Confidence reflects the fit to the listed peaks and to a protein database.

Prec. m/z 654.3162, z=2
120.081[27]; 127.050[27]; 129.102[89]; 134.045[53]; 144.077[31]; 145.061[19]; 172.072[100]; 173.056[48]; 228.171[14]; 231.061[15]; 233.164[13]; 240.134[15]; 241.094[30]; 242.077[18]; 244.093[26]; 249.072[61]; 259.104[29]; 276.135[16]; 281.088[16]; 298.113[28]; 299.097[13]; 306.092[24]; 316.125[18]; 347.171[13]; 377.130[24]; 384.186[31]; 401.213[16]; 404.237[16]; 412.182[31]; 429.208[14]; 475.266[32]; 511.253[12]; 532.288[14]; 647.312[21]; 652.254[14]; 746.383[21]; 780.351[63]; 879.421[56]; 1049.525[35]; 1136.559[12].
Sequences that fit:
1. NGSGLVKAGFAGDD (confidence 0.99)
Elemental formula: C55H86N16O21 | Monoisotopic mass: 1306.6153 Da | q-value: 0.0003
Ion assignments:
  120.081 immonium F
  127.050 int. GS-H2O
  134.045 y1
  144.077 a2
  145.061 int. GS
  172.072 b2
  173.056 int. GD
  228.171 int. VK
  231.061 y2-H2O
  241.094 b3-H2O
  242.077 b3-NH3
  244.093 int. AGD
  249.072 y2
  259.104 b3
  276.135 int. AGF
  298.113 b4-H2O
  299.097 b4-NH3
  306.092 y3
  316.125 b4
  347.171 int. AGFA
  377.130 y4
  401.213 a5
  412.182 b5-NH3
  429.208 b5
  511.253 b6-NH3
  652.254 y7
  780.351 y8
  879.421 y9
  1049.525 y11
  1136.559 y12

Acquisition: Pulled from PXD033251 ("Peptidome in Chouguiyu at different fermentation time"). Organism(s): Siniperca chuatsi. The study profiles the peptidome of Chouguiyu, a traditional fermented mandarin fish, after 0, 4 and 8 days of fermentation, with three samples per time point. It aims to identify ACE inhibitory peptides, their precursor proteins, and the microbes whose proteases may form them. Fish homogenised in 0.01 M HCl, ethanol precipitation of protein, desalting, lyophilisation, Oasis HLB and MCX cleanup; Easy-nLC 1200 C18 90 min gradient, Q Exactive HF-X positive mode, m/z 350-1500, data-dependent top-20 MS/MS. Sample conditions: material: fermented fish (Chouguiyu); treatment: spontaneous fermentation; time: 8 days fermentation; extract: peptide extract (0.01 M HCl, ethanol deproteinised). Enzyme field: none; sample not digested. Frag. method: HCD.